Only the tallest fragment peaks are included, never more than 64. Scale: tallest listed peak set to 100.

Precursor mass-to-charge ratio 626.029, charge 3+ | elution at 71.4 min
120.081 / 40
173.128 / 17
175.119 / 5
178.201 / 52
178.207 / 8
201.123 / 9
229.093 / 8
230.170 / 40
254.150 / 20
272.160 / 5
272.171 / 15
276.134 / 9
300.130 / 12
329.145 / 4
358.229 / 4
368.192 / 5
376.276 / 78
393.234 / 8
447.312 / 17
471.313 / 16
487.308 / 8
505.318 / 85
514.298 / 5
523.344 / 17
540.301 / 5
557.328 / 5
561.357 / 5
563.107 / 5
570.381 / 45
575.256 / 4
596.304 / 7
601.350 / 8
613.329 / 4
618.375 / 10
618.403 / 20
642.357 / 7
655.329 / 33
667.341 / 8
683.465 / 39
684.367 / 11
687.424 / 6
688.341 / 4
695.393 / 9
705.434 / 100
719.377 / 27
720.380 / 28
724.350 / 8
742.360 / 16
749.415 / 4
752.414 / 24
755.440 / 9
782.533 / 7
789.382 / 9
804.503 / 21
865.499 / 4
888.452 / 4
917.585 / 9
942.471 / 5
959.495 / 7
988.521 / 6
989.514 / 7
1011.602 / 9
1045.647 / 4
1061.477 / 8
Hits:
1. ASLINNAFQLVSIEK(+229.16), 99%
Mods: a TMT 6/10/11-plex tag on K15 | Formula: C82[13C]4H143N20[15N]O25 | Share of listed intensity explained: 51% | Bonds covered: 10 of 14 | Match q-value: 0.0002 | Stretches of unproven order: A1-L3, I4-N6
Assignments:
F immonium 120.081
internal SL-CO 173.128
internal SL 201.123
internal NN 229.093
tag ion 230.170
b3-H2O 254.150
b3 272.160
internal FQ 276.134
internal NNA 300.130
y1 376.276
y2-H2O 487.308
y2 505.318
b6-NH3 596.304
b6 613.329
y3 618.403
b7-NH3 667.341
b7 684.367
y4-H2O 687.424
y4 705.434
y5 804.503
y6 917.585
b9-NH3 942.471
b9 959.495
y7 1045.647

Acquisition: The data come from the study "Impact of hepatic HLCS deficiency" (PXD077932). The sample derives from Mus musculus. The sample: run type: fraction series; material: liver; genotype: Hlcs floxed; time: 24 h fasted; tmt mix: eGFP-injected control and iCre-injected Hlcs liver knockout; fraction: 10. Proteins were proteolysed with trypsin. The fragmentation method was HCD, and the measurements were made on Orbitrap Fusion Lumos.